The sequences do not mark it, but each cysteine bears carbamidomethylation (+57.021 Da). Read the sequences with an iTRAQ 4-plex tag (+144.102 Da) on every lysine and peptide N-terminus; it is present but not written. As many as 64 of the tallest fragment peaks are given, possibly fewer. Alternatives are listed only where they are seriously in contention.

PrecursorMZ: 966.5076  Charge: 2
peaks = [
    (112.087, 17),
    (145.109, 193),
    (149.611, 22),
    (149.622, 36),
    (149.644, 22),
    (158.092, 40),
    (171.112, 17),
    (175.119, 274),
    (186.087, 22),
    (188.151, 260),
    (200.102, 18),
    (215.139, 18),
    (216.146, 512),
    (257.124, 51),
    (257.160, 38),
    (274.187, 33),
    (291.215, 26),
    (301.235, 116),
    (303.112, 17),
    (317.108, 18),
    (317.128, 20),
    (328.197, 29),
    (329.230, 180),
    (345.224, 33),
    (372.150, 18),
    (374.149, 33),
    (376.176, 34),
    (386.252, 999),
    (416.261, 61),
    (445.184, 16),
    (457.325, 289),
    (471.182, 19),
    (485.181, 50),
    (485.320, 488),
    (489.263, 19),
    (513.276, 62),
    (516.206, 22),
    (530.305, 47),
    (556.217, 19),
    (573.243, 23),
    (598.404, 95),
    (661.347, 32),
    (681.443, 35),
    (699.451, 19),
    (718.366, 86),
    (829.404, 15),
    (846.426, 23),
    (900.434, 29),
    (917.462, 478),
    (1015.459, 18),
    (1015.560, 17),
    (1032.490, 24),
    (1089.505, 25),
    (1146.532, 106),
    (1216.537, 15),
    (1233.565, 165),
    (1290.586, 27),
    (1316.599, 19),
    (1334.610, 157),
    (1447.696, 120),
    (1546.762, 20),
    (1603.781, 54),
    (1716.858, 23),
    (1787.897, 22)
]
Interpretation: AIGVLTSGGDAQGMNAAVR
Est. probability: 0.99
Other candidates: nothing close
Calculated monoisotopic mass: 1931.0016 Da
Mass error: -0.5 ppm
Intensity explained: 94%
Bond coverage: 18 of 18
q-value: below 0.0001
Neutral mass: 1931.001 Da
What each peak is:
ion	m/z
imm(R-NH3)	112.09
whole tag	145.11
y1-NH3	158.09
int IG	171.11
y1	175.12
int QG	186.09
a1	188.15
int AQ	200.10
int LT	215.14
b1	216.15
int AQG	257.12
y2-NH3	257.16
y2	274.19
a2	301.24
int GMN	303.11
int SGGD	317.11
int QGM	317.13
y3-NH3	328.20
b2	329.23
y3	345.22
int GDAQ	372.15
int GMNA	374.15
b3	386.25
y4	416.26
a4	457.33
b4	485.32
y5-NH3	513.28
y5	530.31
b5	598.40
y6	661.35
b6-H2O	681.44
b6	699.45
y7	718.37
y8-NH3	829.40
y8	846.43
y9-NH3	900.43
y9	917.46
y10-NH3	1015.46
b10	1015.56
y10	1032.49
y11	1089.51
y12	1146.53
y13-NH3	1216.54
y13	1233.57
y14-H2O	1316.60
y14	1334.61
y15	1447.70
y16	1546.76
y17	1603.78
y18	1716.86

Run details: The sample material stems from Mus musculus. Recorded for this sample: material: sperm; itraq mix: Cmtm4 knockout and wild type. Proteolytic enzyme: trypsin. MS/MS acquired on Q Exactive.